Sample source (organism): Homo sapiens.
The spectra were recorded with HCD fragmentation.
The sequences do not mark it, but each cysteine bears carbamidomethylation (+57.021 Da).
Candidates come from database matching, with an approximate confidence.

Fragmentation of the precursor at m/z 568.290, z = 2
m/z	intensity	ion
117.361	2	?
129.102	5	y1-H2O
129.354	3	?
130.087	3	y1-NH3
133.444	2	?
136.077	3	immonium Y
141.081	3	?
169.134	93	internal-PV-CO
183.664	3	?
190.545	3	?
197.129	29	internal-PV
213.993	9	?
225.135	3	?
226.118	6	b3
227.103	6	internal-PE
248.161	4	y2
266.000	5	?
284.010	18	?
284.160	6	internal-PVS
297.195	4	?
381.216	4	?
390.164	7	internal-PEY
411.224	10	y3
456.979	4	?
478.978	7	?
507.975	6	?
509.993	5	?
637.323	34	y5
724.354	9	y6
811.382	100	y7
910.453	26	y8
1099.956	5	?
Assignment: GAPVSSPEYTK (prob. 0.90)
Modifications: none | Intensity explained: 80% | Bonds covered: 6 of 10 | Protein: Ubiquitin-conjugating enzyme E2 K (UBE2K, P61086) | Location: 154-164